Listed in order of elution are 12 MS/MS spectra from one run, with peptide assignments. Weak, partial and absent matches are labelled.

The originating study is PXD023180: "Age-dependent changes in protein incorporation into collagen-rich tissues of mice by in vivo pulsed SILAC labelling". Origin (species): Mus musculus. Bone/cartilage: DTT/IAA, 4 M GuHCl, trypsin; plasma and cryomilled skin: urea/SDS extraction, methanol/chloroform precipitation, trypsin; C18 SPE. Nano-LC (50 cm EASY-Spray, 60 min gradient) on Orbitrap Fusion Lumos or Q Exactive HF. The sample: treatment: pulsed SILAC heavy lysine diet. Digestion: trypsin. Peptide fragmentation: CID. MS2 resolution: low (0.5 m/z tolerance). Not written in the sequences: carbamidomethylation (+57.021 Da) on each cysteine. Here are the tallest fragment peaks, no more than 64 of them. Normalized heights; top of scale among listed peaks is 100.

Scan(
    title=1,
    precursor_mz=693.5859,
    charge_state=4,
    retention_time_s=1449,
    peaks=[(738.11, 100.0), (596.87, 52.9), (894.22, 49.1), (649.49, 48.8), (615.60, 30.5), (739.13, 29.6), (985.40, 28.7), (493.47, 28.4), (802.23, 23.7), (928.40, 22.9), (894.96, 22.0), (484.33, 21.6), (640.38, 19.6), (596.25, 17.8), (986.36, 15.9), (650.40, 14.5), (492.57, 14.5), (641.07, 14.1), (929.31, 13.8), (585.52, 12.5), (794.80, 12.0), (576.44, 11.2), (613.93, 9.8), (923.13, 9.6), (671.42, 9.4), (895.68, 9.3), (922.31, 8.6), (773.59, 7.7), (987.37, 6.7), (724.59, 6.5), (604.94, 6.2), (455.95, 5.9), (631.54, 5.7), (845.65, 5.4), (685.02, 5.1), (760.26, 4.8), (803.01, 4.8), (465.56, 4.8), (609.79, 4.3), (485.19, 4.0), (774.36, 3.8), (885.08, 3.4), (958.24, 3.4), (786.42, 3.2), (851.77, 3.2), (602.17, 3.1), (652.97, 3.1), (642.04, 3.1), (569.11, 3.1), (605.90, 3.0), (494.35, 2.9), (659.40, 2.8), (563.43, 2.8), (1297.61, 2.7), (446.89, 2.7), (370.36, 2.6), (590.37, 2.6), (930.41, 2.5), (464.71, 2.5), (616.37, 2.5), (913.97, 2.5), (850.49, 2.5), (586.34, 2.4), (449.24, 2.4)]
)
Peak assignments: 652.97: y14++, 738.11: y16++, 492.57: y16+++, 773.59: y17++, 802.23: y18++, 845.65: y19++, 894.22: y20++, 922.31: y21++, 615.60: y21+++, 958.24: y22++, 671.42: y23+++, 895.68: y30+++, 602.17: b6+, 760.26: b8+, 928.40: b10+, 464.71: b10++, 985.40: b11+, 493.47: b11++, 585.52: b13++, 613.93: b14++, 1297.61: b15+, 649.49: b15++, 640.38: b15-H2O++, 929.31: b10+ M+1, 986.36: b11+ M+1
Peptide: SGDRGETGPAGPSGAP[Oxidation]GPAGARGAP[Oxidation]GPQGPR 60%

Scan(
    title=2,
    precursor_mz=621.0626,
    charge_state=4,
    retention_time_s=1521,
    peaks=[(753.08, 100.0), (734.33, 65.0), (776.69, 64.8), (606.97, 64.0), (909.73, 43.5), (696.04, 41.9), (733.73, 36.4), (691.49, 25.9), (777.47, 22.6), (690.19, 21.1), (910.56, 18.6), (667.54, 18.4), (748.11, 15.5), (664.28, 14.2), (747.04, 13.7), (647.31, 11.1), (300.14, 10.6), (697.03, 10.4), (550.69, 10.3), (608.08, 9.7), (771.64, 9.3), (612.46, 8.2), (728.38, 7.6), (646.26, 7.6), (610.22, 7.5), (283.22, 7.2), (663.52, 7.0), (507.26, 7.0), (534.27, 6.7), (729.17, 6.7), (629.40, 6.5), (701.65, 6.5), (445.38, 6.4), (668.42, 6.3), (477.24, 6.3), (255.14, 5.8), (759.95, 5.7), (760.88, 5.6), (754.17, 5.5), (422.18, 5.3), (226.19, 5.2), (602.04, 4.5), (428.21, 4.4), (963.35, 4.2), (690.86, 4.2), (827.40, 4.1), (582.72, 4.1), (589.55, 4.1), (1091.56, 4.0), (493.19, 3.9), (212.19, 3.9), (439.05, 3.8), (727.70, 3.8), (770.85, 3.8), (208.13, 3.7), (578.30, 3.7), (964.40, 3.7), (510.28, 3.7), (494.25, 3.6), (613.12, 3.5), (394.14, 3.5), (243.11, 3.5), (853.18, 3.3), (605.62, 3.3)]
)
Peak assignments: 696.04: y15++, 759.95: y16++, 853.18: y18++, 909.73: y19++, 606.97: y19+++, 733.73: y23+++, 753.08: y24+++, 776.69: y25+++, 226.19: b3+, 283.22: b4+, 664.28: b8+, 1091.56: b12+, 747.04: y24-H2O+++, 208.13: b3-H2O+, 477.24: b6-NH3+, 647.31: b8-NH3+, 667.54: y7+ or y14++
Peptide: GPAGPNGIP[Oxidation]GEKGPP[Oxidation]GERGGP[Oxidation]GPAGPR 45% / GPAGPNGIP[Oxidation]GEKGP[Oxidation]P[Oxidation]GERGGPGPAGPR 15%

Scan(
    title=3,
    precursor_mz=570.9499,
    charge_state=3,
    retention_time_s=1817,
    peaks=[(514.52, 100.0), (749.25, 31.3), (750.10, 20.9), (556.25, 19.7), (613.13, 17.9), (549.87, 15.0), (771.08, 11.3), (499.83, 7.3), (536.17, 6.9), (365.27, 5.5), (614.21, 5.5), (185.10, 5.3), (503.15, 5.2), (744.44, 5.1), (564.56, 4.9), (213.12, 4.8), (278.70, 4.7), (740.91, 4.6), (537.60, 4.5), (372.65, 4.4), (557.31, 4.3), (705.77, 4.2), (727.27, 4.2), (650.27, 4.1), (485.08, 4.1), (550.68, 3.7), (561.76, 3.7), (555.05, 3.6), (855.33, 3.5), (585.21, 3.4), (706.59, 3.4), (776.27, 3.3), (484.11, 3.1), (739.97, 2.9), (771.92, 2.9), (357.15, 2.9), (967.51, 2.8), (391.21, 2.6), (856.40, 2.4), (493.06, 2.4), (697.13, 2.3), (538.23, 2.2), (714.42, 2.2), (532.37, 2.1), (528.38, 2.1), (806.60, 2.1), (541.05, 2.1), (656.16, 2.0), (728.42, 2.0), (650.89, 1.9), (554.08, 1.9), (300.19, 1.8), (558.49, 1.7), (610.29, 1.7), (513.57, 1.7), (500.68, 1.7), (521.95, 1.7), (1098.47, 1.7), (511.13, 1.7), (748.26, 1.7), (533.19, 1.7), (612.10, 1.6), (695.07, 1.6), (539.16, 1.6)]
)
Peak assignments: 556.25: y5+, 613.13: y6+, 744.44: y7+, 650.27: y13++, 714.42: y15++, 771.08: y16++, 514.52: y16+++, 967.51: b11+, 1098.47: b12+, 549.87: b12++, 538.23: y5-H2O+, 727.27: y7-NH3+, 557.31: y5+ M+1, 614.21: y6+ M+1, 728.42: y7-NH3+ M+1
Peptide: GLP[Oxidation]GADGRAGVMGPP[Oxidation]GNR 35%

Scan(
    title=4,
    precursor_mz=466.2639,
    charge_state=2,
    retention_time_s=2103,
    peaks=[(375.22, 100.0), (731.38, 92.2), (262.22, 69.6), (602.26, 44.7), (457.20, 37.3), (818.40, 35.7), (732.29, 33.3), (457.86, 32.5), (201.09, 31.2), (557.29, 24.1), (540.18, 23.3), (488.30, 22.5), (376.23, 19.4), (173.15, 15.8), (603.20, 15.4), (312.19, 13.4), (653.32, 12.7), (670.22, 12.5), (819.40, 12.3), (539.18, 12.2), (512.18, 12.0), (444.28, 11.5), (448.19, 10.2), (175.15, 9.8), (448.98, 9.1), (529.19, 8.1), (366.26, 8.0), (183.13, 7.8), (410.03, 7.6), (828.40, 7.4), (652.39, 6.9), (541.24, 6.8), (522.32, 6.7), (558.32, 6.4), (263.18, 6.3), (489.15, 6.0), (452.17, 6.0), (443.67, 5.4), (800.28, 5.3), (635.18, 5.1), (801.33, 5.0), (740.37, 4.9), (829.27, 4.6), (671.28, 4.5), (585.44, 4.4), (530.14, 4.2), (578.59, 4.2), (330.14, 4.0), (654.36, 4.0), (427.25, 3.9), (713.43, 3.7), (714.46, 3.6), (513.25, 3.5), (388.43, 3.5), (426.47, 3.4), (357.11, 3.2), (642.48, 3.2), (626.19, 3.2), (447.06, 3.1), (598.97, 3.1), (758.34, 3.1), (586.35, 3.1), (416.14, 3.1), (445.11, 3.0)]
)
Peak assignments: 175.15: y1+, 262.22: y2+, 375.22: y3+, 488.30: y4+, 602.26: y5+, 731.38: y6+, 818.40: y7+, 201.09: b2+, 330.14: b3+, 444.28: b4+, 557.29: b5+, 670.22: b6+, 713.43: y6-H2O+, 183.13: b2-H2O+, 312.19: b3-H2O+, 427.25: b4-NH3+, 539.18: b5-H2O+, 540.18: b5-NH3+, 652.39: b6-H2O+, 653.32: b6-NH3+, 740.37: b7-NH3+, 173.15: a2+, 457.20: prec-H2O++, 376.23: y3+ M+1, 445.11: b4+ M+1, 489.15: y4+ M+1, 541.24: b5-NH3+ M+1, 558.32: b5+ M+1, 603.20: y5+ M+1, 654.36: b6-NH3+ M+1, 671.28: b6+ M+1, 732.29: y6+ M+1, 819.40: y7+ M+1
Peptide: LSQ[Deamidated]NLISR 98%

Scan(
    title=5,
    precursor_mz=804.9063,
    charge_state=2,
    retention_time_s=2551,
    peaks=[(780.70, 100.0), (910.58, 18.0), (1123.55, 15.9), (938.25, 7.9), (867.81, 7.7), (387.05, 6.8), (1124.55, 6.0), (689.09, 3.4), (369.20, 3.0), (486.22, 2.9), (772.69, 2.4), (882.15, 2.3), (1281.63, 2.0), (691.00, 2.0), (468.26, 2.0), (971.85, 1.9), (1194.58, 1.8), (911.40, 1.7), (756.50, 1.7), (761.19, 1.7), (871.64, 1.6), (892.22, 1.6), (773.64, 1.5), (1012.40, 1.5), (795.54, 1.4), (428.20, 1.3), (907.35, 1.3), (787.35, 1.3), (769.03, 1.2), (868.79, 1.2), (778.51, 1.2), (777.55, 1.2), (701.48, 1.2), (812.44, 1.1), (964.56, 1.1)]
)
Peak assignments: 1123.55: y11+, 1281.63: y13+, 486.22: b5+, 1124.55: y11+ M+1
Peptide: VEVSAPDVSIEGSEGK[Label:13C(6)] 90%

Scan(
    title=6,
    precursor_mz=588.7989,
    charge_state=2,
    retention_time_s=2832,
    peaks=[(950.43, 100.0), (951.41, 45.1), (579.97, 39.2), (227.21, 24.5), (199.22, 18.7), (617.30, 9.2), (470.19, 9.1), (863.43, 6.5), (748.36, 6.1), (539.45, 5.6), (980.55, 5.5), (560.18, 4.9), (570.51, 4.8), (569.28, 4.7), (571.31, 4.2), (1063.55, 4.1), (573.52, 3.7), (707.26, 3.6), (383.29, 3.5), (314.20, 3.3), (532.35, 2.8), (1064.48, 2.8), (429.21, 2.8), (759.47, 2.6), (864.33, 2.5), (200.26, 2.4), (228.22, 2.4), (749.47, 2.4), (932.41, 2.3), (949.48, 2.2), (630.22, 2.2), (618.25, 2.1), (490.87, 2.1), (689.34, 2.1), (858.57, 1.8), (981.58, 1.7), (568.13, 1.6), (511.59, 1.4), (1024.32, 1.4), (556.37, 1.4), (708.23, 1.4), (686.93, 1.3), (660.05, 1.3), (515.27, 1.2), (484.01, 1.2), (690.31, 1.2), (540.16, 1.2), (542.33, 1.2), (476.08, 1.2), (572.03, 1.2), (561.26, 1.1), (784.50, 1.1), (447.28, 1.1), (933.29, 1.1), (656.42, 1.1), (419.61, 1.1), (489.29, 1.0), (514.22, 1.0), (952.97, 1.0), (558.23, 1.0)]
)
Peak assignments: 383.29: y3+, 470.19: y4+, 617.30: y5+, 748.36: y6+, 863.43: y7+, 950.43: y8+, 1063.55: y9+, 227.21: b2+, 314.20: b3+, 429.21: b4+, 560.18: b5+, 707.26: b6+, 932.41: y8-H2O+, 689.34: b6-H2O+, 199.22: a2+, 579.97: prec-H2O++, 561.26: b5+ M+1, 618.25: y5+ M+1, 690.31: b6-H2O+ M+1, 708.23: b6+ M+1, 749.47: y6+ M+1, 864.33: y7+ M+1, 933.29: y8-H2O+ M+1, 951.41: y8+ M+1, 1064.48: y9+ M+1
Peptide: ILSDMFSTEK[Label:13C(6)] 99%

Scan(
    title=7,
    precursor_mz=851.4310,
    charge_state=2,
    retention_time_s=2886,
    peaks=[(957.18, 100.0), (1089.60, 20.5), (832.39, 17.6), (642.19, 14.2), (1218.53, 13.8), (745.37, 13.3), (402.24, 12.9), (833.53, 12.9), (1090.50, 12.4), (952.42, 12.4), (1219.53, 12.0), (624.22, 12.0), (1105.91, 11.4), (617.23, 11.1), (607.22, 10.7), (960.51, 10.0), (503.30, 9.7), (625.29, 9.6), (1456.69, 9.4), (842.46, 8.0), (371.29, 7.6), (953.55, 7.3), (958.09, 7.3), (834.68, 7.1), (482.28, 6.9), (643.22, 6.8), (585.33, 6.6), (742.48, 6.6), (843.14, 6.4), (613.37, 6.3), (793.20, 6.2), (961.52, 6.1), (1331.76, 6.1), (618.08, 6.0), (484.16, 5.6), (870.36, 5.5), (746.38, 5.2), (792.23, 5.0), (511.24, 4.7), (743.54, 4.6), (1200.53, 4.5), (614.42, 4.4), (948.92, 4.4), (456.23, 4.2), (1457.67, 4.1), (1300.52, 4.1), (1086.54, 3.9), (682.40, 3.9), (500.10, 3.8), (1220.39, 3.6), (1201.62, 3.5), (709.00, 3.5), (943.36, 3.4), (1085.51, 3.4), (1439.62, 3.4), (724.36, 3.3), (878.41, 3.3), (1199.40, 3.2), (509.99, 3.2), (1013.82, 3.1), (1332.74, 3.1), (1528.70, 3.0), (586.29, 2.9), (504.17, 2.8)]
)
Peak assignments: 402.24: y4+, 503.30: y5+, 617.23: y6+, 745.37: y7+, 832.39: y8+, 960.51: y9+, 1089.60: y10+, 1218.53: y11+, 1331.76: y12+, 371.29: b3+, 484.16: b4+, 613.37: b5+, 742.48: b6+, 870.36: b7+, 1085.51: b9+, 1300.52: b11+, 1456.69: b13+, 943.36: y9-NH3+, 1200.53: y11-H2O+, 724.36: b6-H2O+, 1439.62: b13-NH3+, 456.23: a4+, 585.33: a5+, 504.17: y5+ M+1, 746.38: y7+ M+1, 961.52: y9+ M+1, 1090.50: y10+ M+1, 1219.53: y11+ M+1, 1332.74: y12+ M+1, 1457.67: b13+ M+1
Peptide: WALLQ[Deamidated]EQSQNTGVAR 95%

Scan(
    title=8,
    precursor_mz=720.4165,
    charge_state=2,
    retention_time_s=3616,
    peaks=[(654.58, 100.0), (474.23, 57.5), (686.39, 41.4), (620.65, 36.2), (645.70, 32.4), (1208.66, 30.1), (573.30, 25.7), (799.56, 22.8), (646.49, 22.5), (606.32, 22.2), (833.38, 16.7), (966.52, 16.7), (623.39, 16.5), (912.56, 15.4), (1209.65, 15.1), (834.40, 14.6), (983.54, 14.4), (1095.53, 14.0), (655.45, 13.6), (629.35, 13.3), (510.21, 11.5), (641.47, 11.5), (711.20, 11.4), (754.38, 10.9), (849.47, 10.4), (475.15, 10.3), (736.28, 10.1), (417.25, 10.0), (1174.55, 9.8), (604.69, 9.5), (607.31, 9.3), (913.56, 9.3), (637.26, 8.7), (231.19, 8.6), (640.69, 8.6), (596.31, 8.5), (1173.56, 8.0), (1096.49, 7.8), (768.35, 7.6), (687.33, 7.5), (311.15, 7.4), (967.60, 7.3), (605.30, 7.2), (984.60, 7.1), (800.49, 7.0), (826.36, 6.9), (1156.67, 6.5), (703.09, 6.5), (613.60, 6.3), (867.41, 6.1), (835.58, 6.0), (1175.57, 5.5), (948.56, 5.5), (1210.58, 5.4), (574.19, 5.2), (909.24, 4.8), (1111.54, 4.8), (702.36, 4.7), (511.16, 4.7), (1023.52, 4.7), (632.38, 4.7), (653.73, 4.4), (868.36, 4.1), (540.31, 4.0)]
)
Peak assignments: 417.25: y3+, 474.23: y4+, 573.30: y5+, 686.39: y6+, 799.56: y7+, 912.56: y8+, 983.54: y9+, 1111.54: y10+, 620.65: y12++, 754.38: b8+, 867.41: b9+, 966.52: b10+, 1023.52: b11+, 311.15: b4-H2O+, 510.21: b6-H2O+, 736.28: b8-H2O+, 849.47: b9-H2O+, 948.56: b10-H2O+, 711.20: prec-H2O++, 475.15: y4+ M+1, 574.19: y5+ M+1, 687.33: y6+ M+1, 800.49: y7+ M+1, 868.36: b9+ M+1, 913.56: y8+ M+1, 967.60: b10+ M+1, 984.60: y9+ M+1
Peptide: Q[Deamidated]AGAQALILVGLER 90% / QAGAQ[Deamidated]ALILVGLER 10%

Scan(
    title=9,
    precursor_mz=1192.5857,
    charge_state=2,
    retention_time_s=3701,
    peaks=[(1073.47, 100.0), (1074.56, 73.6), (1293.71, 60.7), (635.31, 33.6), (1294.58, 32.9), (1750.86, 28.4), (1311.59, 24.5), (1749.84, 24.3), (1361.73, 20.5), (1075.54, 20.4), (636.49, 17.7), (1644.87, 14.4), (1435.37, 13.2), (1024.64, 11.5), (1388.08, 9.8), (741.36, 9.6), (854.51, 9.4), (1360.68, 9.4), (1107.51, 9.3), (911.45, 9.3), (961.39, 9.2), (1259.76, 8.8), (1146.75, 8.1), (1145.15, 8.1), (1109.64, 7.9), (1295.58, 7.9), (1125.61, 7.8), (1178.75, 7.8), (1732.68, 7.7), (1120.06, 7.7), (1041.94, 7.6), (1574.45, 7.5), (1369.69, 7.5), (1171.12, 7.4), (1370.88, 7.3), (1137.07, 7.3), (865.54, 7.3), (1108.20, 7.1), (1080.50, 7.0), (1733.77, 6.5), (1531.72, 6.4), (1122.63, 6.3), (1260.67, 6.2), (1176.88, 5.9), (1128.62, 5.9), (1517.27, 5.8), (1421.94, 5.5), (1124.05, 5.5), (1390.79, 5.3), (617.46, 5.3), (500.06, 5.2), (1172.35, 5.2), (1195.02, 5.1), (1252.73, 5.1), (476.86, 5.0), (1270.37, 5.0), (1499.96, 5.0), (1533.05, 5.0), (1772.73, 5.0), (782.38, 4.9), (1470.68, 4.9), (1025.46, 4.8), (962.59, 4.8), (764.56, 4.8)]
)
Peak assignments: none made
Peptide: unknown

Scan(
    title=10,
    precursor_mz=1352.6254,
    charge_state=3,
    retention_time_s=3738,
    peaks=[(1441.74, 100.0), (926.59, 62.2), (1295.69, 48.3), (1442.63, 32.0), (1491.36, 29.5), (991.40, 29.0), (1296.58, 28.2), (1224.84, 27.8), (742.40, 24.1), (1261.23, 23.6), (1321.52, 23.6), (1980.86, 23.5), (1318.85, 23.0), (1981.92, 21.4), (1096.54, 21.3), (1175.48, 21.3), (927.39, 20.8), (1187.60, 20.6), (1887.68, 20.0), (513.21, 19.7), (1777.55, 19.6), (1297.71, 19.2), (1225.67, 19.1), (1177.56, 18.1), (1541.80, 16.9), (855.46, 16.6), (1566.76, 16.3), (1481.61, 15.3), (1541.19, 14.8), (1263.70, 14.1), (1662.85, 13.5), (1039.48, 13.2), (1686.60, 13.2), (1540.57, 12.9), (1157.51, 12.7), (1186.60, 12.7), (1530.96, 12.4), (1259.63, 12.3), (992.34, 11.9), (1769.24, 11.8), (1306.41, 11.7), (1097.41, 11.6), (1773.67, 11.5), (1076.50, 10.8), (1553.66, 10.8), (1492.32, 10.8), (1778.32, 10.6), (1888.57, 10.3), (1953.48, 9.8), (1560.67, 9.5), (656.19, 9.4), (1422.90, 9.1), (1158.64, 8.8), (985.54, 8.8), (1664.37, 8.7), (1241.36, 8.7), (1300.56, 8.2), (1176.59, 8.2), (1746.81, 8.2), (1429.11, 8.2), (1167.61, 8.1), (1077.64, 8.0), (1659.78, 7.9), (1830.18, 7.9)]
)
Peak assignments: 513.21: y4+, 742.40: y6+, 855.46: y7+, 926.59: y8+, 1039.48: y9+, 1096.54: y10+, 1167.61: y11+, 1224.84: y12+, 1295.69: y13+, 985.54: y19++, 1186.60: y23++, 1076.50: b10+, 1175.48: b11+, 1177.56: y23-H2O++, 1157.51: b11-H2O+, 927.39: y8+ M+1, 1077.64: b10+ M+1, 1097.41: y10+ M+1, 1158.64: b11-H2O+ M+1, 1176.59: b11+ M+1, 1225.67: y12+ M+1, 1296.58: y13+ M+1
Peptide: GILGYTEDQVVSCDFNSNSHSSTFDAGAGIALNDNFVK[Label:13C(6)] 90%

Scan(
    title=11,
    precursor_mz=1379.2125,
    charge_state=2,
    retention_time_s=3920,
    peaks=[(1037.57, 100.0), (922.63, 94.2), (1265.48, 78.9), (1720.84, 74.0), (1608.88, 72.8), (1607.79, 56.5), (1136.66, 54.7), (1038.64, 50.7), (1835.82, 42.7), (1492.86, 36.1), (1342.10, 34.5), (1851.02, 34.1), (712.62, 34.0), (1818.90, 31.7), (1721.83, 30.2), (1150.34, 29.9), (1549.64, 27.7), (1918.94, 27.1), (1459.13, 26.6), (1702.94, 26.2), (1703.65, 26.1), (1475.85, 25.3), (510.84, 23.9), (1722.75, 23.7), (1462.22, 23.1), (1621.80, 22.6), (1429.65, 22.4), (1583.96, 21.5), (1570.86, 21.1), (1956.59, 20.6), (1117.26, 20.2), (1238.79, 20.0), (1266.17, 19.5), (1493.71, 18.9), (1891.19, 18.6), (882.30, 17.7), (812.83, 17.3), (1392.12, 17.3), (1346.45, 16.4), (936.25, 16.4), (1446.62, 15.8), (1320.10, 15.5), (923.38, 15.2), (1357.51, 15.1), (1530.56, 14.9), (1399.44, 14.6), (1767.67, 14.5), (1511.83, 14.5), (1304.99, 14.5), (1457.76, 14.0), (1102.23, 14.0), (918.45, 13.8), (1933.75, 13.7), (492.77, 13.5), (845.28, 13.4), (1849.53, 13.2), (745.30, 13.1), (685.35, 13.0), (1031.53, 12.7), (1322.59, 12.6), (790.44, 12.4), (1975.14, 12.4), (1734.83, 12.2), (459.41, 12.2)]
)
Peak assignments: 712.62: y6+, 922.63: y8+, 1136.66: y10+, 1265.48: y11+, 1607.79: y14+, 1322.59: y24++, 1150.34: b11+, 1492.86: b14+, 1621.80: b15+, 1835.82: b17+, 459.41: b4-H2O+, 1703.65: b16-NH3+, 1818.90: b17-NH3+, 1037.57: y9+ or b10+, 1475.85: y13-H2O+ or b14-NH3+, 1702.94: y15-H2O+ or b16-H2O+, 1720.84: y15+ or b16+
Peptide: IVYTSADGTEINEVEVDPITTFPLK[Label:13C(6)] 90%

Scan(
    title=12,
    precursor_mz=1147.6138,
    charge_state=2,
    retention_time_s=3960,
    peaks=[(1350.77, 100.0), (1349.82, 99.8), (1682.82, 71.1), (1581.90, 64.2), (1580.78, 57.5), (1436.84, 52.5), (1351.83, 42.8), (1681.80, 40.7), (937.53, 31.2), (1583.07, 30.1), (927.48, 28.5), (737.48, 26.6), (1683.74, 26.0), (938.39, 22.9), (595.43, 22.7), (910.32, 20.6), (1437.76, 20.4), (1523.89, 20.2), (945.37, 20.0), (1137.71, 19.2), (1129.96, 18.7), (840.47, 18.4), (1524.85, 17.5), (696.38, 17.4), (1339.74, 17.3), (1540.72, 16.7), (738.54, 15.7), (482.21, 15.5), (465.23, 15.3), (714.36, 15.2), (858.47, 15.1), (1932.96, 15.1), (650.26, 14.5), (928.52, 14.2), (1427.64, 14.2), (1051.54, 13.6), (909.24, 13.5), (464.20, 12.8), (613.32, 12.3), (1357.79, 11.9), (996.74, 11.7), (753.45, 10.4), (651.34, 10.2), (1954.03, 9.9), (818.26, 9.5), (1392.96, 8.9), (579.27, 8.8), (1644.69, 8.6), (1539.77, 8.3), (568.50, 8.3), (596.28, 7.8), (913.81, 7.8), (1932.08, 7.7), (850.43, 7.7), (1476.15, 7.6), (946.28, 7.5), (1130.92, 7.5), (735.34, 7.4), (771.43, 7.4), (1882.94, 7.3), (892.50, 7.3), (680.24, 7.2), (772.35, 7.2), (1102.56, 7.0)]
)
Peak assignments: 737.48: y6+, 850.43: y7+, 937.53: y8+, 1137.71: y10+, 1349.82: y12+, 1436.84: y13+, 1523.89: y14+, 1580.78: y15+, 1681.80: y16+, 613.32: b6+, 714.36: b7+, 771.43: b8+, 858.47: b9+, 1357.79: b14+, 1932.08: b19+, 595.43: b6-H2O+, 696.38: b7-H2O+, 753.45: b8-H2O+, 840.47: b9-H2O+, 927.48: b10-H2O+, 1339.74: b14-H2O+, 1539.77: b16-H2O+, 596.28: b6-H2O+ M+1, 738.54: y6+ M+1, 928.52: b10-H2O+ M+1, 938.39: y8+ M+1, 1350.77: y12+ M+1, 1437.76: y13+ M+1, 1524.85: y14+ M+1, 1581.90: y15+ M+1
Peptide: LGELTVTGSSPDSLSLSWTIPK[Label:13C(6)] 99%